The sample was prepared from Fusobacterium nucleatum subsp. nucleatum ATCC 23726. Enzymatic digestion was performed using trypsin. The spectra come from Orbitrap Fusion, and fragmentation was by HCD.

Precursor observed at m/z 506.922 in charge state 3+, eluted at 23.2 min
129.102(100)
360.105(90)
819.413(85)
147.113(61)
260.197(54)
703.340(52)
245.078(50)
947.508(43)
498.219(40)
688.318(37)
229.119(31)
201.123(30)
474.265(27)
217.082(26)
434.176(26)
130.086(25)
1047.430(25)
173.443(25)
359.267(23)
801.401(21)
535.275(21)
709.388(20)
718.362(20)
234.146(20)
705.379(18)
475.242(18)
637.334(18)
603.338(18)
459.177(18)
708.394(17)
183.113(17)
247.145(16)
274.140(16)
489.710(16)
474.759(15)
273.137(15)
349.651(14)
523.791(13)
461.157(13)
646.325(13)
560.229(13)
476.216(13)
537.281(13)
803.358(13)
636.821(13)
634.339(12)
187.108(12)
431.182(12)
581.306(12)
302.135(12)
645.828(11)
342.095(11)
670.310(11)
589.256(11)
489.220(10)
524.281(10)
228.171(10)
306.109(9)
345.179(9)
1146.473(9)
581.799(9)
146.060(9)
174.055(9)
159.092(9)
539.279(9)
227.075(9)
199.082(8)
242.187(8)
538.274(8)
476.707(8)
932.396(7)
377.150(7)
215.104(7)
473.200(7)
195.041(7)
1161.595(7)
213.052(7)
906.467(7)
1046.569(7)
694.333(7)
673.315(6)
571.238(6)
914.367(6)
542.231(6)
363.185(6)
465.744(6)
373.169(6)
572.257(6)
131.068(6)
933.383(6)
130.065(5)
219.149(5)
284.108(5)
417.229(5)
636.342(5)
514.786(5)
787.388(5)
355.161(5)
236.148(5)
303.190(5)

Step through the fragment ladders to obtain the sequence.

For precursor m/z 506.922 and charge 3+: neutral mass 1517.744 Da.

y series, reading in from the C-terminus, initial value water plus a proton (19.018):
y1 147.113: +128.095 = K
y2 260.197: +113.084 = L/I
y3 359.267: +99.070 = V
y5 603.338: +244.071 = tentatively D + E, or M(+15.99) + P, order unknown
y6 718.362: +115.024 = D
y7 819.413: +101.051 = T
y8 947.508: +128.095 = K
y9 1046.569: +99.061 = V
y10 1161.595: +115.026 = D
Interval from the last y ion to the full peptide (MH+): 357.16 = an open gap

b ladder (N-terminus first), start = proton (1.007):
b2 229.119: +228.112 = tentatively D + L/I, or E + V, or M + P, order unknown
b 572.257: +343.138 = an open gap
b 801.401: +229.144 = tentatively K + T, order unknown

Joining the ladders at b 229.119 and y 1161.595: 129.04 = E

These singly charged ions give only part of the sequence: [gap 228.112]EDVKTD[gap 244.071]VLK. L is written for L/I.

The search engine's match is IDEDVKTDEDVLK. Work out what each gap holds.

228.112 Da is ID, whose residues add up to 228.111.
244.071 Da is ED, whose residues add up to 244.070.
Calculated mass 1517.746 Da; observed 1517.744 Da.

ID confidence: confident
Peak identities: 129.102 y1-H2O; 130.086 y1-NH3; 147.113 y1; 201.123 a2; 229.119 b2; 242.187 y2-H2O; 260.197 y2; 342.095 internal DED-H2O; 345.179 internal KTD; 359.267 y3; 360.105 internal DED; 459.177 internal DEDV; 465.744 y8-NH3²⁺; 514.786 y9-H2O²⁺; 523.791 y9²⁺; 572.257 b5; 581.306 y10²⁺; 603.338 y5; 636.821 y11-H2O²⁺; 645.828 y11²⁺; 646.325 y11²⁺+i; 694.333 y12-H2O²⁺; 703.340 y12²⁺; 718.362 y6; 801.401 b7; 819.413 y7; 947.508 y8; 1046.569 y9; 1161.595 y10